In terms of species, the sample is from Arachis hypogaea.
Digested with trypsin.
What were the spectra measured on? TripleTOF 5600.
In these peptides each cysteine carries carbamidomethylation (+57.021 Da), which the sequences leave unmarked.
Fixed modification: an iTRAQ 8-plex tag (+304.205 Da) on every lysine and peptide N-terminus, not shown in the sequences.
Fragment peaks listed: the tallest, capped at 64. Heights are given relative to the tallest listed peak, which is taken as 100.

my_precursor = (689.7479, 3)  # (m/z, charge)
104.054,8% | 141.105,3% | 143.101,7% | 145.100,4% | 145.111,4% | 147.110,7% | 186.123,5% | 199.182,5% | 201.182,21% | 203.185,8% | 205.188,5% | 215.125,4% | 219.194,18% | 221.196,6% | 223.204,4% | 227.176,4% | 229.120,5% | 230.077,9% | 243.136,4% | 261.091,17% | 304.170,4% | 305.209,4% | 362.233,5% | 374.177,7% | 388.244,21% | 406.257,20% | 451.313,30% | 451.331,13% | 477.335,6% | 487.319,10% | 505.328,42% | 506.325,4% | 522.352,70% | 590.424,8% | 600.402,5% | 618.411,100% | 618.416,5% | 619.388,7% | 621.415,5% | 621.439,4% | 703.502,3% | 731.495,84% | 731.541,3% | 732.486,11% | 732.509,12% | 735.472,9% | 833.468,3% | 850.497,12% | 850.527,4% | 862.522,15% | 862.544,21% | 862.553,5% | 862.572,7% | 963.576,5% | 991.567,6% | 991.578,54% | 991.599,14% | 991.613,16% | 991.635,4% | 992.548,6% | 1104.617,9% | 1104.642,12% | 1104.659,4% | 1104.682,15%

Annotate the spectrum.
104.054 -> imm. M, 199.182 -> int LI-28, 227.176 -> int LI, 229.120 -> int IN(deam), 230.077 -> int N(deam)N, 243.136 -> int EL, 261.091 -> int ME, 406.257 -> b1, 451.313 -> y1, 477.335 -> a2, 487.319 -> b2-18, 505.328 -> b2, 522.352 -> y2, 590.424 -> a3, 600.402 -> b3-18, 618.411 -> b3, 621.415 -> y3, 703.502 -> a4, 731.495 -> b4, 735.472 -> y4, 833.468 -> y5-17, 850.497 -> y5, 862.544 -> b5, 963.576 -> y6, 991.578 -> b6, 1104.659 -> b7

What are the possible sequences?
TVLIMELIN(deam)NVAK
Confidence in the match: strong, 90%
Other contenders: TVLIMELINN(deam)VAK, very weak, 5%
These differ only in where the modification sits.

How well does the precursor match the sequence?
That is an error of -2.5 ppm, since the calculated m/z is 689.7496.